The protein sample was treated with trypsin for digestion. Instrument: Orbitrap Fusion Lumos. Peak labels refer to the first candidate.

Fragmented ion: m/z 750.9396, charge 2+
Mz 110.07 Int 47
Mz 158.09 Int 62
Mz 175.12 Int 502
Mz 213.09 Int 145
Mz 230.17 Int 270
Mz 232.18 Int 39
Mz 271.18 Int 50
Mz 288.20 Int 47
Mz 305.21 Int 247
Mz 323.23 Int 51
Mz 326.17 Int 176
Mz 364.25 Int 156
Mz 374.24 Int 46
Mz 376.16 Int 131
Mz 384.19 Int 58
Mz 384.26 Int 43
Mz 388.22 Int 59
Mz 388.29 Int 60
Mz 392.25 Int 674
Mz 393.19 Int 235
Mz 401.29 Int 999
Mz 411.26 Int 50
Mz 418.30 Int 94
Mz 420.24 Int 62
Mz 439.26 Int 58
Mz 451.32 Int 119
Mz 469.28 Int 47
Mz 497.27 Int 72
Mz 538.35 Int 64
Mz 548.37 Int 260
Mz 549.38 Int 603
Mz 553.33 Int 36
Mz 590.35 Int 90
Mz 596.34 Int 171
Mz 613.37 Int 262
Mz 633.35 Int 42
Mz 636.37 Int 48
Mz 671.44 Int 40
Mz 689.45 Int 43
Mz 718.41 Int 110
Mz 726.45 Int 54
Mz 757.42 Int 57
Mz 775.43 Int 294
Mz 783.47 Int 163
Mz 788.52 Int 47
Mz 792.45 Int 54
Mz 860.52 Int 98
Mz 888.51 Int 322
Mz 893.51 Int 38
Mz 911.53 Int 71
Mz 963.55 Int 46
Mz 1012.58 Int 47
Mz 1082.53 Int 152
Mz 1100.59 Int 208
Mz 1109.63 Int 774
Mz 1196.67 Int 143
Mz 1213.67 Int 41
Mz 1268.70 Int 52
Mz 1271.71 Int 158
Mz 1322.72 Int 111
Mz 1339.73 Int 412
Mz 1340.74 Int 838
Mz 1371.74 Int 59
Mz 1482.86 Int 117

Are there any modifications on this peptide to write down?
Yes; a TMTpro tag on the N-terminus.

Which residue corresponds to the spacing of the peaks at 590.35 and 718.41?
The gap amounts to 128.06; the matching residue is glutamine (Q) at residue mass 128.06.

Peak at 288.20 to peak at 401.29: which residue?
The match is leucine or isoleucine (L/I): gap 113.09, residue mass 113.08.

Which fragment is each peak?
- y1, 175.12
- y2, 288.20
- y3, 401.29
- y5, 613.37
- y6, 726.45
- y7, 783.47
- y8, 911.53
- y9, 1012.58
- y10, 1109.63
- b1, 392.25
- b3, 590.35
- b4, 718.41
- b5, 775.43
- b6, 888.51
- b8, 1100.59
- b9, 1213.67
- y1-NH3, 158.09
- y2-NH3, 271.18
- y3-NH3, 384.26
- y5-NH3, 596.34
- b5-H2O, 757.42
- a1, 364.25
- a6, 860.52
- PD internal, 213.09
- LPD internal, 326.17
- PTQG internal, 384.19
- LPDL internal, 439.26
- PTQGL internal, 497.27
- tag ion, 305.21

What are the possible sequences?
1) [TMTpro]-SPTQGLPDLLR (prob. 99%)

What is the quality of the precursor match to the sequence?
The calculated m/z comes out at 750.9389, for an error of +0.9 ppm.

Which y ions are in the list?
y1, y2, y3, y5, y6, y7, y8, y9 and y10.